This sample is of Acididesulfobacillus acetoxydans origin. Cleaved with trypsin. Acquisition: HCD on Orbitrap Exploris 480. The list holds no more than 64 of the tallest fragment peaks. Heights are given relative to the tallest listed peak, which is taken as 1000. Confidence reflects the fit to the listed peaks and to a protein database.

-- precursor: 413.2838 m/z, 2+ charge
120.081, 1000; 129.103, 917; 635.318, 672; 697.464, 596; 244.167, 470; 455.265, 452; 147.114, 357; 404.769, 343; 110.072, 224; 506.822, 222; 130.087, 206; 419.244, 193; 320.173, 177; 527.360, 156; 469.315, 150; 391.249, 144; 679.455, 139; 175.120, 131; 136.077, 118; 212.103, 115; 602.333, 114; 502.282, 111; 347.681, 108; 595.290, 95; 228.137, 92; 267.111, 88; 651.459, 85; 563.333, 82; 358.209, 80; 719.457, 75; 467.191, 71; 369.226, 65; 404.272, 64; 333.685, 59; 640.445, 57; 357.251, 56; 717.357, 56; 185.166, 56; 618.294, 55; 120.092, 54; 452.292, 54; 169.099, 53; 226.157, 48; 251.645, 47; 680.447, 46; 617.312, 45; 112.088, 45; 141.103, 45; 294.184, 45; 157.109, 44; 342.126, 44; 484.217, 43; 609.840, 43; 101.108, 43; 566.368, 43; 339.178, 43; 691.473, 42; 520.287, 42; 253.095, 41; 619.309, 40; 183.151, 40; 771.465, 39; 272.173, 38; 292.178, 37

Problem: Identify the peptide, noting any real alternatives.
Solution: {"KGLLGPLK": "high, 99%"}

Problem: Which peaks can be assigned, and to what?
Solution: 147.114 y1+, 357.251 y3+, 527.360 y5+, 640.445 y6+, 697.464 y7+, 469.315 b5+, 566.368 b6+, 679.455 b7+, 129.103 y1-H2O+, 130.087 y1-NH3+, 169.099 b2-NH3+, 452.292 b5-NH3+, 226.157 b5-H2O++, 101.108 a1+, 651.459 a7+, 404.769 p-NH3++
Probable second peptide in the scan: RYVTDFPNPK/3 at m/z 412.89, with 244.167 y2+, 320.173 b2+, 358.209 y3+, 419.244 b3+, 455.265 y4+, 520.287 b4+, 602.333 y5+, 635.318 b5+, 717.357 y6+